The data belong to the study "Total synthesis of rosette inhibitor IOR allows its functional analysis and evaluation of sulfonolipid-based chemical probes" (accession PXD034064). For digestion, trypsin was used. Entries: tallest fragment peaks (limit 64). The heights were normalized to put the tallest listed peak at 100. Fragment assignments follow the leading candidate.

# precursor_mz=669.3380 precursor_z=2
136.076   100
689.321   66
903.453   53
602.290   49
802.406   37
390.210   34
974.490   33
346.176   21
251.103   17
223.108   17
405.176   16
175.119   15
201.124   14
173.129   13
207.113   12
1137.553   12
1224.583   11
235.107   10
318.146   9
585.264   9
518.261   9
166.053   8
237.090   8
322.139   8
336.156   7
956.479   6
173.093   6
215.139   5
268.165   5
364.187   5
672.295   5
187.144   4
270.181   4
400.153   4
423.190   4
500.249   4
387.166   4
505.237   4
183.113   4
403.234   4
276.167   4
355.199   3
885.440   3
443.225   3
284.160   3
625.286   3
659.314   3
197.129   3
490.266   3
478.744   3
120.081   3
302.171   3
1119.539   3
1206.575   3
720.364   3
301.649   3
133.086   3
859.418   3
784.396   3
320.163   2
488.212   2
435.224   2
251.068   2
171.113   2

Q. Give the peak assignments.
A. imm. Y at 136.076 | int. AT at 173.093 | a2 at 173.129 | y1 at 175.119 | b2-H2O at 183.113 | int. TL-CO at 187.144 | int. TL-H2O at 197.129 | b2 at 201.124 | int. YA-CO at 207.113 | int. TL at 215.139 | int. SY-CO at 223.108 | int. YA at 235.107 | int. SY at 251.103 | y2 at 276.167 | int. TLS-H2O at 284.160 | int. TLS at 302.171 | int. SYA at 322.139 | y6-H2O++ at 336.156 | b3-H2O at 346.176 | b3 at 364.187 | y3 at 390.210 | int. SYAT at 423.190 | b4 at 435.224 | y8-H2O++ at 443.225 | y9-H2O++ at 478.744 | y4-NH3 at 488.212 | y4 at 505.237 | b5-H2O at 518.261 | y5-NH3 at 585.264 | y5 at 602.290 | y6-NH3 at 672.295 | y6 at 689.321 | y7-H2O at 784.396 | y7 at 802.406 | y8-H2O at 885.440 | y8 at 903.453 | y9-H2O at 956.479 | y9 at 974.490 | y10-H2O at 1119.539 | y10 at 1137.553 | y11-H2O at 1206.575 | y11 at 1224.583

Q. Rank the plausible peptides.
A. ISYATLSPDNTR
ID confidence: 99%
Other candidates: n/a

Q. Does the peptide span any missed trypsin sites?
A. Zero.

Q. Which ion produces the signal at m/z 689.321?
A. The ion at m/z 689.321 is y6, corresponding to the last 6 residues (SPDNTR), charge 1+.

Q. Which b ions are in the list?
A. b2, b3 and b4.

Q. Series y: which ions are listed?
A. y1, y2, y3, y4, y5, y6, y7, y8, y9, y10 and y11.